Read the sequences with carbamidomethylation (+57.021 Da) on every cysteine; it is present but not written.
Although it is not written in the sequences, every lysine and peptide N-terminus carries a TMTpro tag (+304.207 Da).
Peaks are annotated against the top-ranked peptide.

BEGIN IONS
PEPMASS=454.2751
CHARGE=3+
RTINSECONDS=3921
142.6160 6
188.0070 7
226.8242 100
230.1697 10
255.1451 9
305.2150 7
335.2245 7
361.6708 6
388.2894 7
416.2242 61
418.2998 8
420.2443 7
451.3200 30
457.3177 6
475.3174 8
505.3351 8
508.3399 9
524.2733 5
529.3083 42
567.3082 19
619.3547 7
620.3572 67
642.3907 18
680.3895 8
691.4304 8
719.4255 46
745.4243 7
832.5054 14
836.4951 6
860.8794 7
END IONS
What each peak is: y4 (416.2242); y5 (529.3083); y6 (642.3907); b2 (505.3351); b3 (620.3572); b4 (719.4255); b5 (832.5054); y2-NH3 (255.1451); a4 (691.4304); whole tag (305.2150)
Candidate: TVDVLIGSPR
Assignment confidence: 99%
Explained intensity: 51%
Cleavages seen: 5 of 9
Measured neutral mass: 1359.803 Da
Stretches of unproven order: T1-V2, G7-R10

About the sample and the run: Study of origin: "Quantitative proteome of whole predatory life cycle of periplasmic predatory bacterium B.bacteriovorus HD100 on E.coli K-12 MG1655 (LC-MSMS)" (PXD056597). The sample under study is from Bdellovibrio bacteriovorus HD100. Recorded for this sample: strain: HD100 and K-12 MG1655; material: cell pellet; genotype: wild type; medium: Ca/HEPES buffer. Cleaved with trypsin. Measurements were performed with Orbitrap Fusion Lumos as the instrument.